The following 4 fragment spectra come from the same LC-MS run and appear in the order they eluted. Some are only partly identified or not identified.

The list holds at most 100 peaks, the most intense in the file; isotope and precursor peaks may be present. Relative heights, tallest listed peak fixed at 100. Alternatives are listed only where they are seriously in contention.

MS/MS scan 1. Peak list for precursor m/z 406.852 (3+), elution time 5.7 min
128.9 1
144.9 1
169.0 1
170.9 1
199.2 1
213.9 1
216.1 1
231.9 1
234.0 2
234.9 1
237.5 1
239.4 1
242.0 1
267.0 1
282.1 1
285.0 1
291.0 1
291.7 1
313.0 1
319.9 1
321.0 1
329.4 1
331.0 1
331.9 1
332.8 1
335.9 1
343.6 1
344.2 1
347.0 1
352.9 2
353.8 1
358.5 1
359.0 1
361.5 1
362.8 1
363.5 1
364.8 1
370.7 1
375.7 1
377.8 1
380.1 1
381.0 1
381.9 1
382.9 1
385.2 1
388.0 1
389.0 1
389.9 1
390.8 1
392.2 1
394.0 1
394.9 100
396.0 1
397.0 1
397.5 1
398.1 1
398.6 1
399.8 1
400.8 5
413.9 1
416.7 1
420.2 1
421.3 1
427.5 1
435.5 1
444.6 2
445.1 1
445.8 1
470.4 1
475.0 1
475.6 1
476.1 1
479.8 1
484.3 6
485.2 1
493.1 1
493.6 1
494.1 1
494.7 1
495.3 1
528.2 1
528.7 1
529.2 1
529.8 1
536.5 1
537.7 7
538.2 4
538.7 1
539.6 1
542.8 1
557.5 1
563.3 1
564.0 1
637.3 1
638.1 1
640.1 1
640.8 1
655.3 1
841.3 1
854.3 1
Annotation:
y10^2: 537.7
b10-H2O^2: 484.3
prec-H2O^3: 400.8
y2: 234.0
y8^2: 444.6
First choice: GSSVIHCDADSK [90%]
Mods: none
Monoisotopic mass: 1217.5347 Da
Protein's organism: Homo sapiens
Observed mass: 1217.534 Da
Residues the ladder does not order: G1-S2, S3-V4, I5-D10, S11-K12

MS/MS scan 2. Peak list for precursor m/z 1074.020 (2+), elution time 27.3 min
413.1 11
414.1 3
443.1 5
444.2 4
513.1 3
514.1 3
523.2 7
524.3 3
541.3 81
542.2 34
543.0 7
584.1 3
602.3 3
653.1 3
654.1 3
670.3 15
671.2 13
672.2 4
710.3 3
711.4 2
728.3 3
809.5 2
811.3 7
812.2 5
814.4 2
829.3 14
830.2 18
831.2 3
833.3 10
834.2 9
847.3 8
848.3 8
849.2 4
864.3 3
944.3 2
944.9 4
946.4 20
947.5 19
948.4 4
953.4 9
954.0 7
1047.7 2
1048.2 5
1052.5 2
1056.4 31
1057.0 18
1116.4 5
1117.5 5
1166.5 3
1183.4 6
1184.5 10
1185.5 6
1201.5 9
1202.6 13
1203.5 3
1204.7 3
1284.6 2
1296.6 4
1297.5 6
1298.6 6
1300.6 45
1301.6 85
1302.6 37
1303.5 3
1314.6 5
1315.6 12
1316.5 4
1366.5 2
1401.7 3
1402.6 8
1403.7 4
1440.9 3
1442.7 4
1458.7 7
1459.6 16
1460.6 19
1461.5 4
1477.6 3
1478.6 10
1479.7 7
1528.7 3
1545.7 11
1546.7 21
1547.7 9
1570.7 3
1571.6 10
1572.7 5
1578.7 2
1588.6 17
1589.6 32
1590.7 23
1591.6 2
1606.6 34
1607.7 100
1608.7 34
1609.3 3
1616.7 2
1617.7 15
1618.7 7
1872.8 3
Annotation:
y5: 541.3
y12: 1300.6
y5 M+1: 542.2
b17: 1606.6
y8: 946.4
b17-H2O: 1588.6
b16-H2O: 1459.6
y6: 670.3
b10-H2O: 829.3
y15: 1545.7
y7: 833.3
b14: 1201.5
y20^2: 953.4
b10: 847.3
y5-H2O: 523.2
y14: 1458.7
b14-H2O: 1183.4
y10: 1116.4
b15: 1314.6
y4: 444.2
b15-H2O: 1296.6
b16: 1477.6
b6-H2O: 513.1
y15-NH3: 1528.7
b7-H2O: 584.1
y13: 1401.7
b9-H2O: 728.3
y16: 1616.7
b11: 944.3
a17: 1578.7
First choice: ELGCGAASGTPSGILYEPPAEK [99%]
Mods: none
Monoisotopic mass: 2146.0252 Da
Protein's organism: Homo sapiens
Observed mass: 2146.025 Da
Residues the ladder does not order: E1-L2, G3-A6, G13-I14, P19-K22

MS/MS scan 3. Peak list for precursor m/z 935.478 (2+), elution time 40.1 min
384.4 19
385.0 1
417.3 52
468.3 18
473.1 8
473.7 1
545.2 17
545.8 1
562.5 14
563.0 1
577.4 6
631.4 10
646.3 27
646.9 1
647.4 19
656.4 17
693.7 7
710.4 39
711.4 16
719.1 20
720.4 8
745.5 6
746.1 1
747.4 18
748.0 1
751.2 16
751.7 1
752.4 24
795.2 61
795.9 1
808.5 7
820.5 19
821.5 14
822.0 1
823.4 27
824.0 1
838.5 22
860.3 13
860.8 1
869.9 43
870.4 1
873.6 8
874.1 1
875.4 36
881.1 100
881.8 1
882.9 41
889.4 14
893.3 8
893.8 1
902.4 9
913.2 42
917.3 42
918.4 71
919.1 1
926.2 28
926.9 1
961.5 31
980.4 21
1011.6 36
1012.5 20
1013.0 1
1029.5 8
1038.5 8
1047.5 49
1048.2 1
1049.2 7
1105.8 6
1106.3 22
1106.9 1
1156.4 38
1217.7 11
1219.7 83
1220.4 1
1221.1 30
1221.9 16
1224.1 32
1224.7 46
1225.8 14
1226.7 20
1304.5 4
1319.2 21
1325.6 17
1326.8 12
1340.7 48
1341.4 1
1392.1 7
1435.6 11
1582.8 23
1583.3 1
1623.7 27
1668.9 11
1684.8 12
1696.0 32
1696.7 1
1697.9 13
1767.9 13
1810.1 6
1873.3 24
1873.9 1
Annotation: no ion series assigned
First choice: no peptide assigned
Observed mass: 1868.941 Da

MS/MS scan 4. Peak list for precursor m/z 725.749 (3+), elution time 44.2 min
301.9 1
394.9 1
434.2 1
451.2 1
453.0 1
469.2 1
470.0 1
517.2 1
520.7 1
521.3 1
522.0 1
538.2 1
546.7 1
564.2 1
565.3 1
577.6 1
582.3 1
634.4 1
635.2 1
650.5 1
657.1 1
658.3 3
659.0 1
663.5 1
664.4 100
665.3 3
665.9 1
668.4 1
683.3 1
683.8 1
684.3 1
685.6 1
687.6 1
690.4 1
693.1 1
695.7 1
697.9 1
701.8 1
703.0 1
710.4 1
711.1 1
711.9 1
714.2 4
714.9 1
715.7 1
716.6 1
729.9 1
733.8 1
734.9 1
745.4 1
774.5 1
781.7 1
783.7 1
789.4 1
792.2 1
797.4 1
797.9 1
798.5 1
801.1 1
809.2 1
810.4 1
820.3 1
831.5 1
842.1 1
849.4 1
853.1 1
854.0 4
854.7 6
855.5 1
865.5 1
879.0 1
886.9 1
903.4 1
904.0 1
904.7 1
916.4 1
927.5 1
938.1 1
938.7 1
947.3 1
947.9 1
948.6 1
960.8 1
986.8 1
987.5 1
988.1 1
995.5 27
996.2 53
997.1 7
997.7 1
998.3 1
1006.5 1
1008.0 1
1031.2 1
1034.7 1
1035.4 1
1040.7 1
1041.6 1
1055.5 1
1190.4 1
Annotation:
y18^3 or b13-H2O^2: 664.4
y18^2: 995.5
y15^2: 854.0
y18-H2O^3: 658.3
First choice: GQPSVLQVVNLPIVERPVCK [90%]
Mods: none
Monoisotopic mass: 2174.2245 Da
Protein's organism: Homo sapiens
Observed mass: 2174.225 Da
Residues the ladder does not order: G1-Q2, P3-V5, L6-K20

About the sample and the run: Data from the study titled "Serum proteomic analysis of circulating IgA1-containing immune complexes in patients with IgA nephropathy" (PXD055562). In terms of species, the sample is from Homo sapiens. The proteins underwent trypsin digestion. Source instrument: LTQ Orbitrap Velos. Low-resolution MS/MS; allow 0.5 m/z on fragment masses.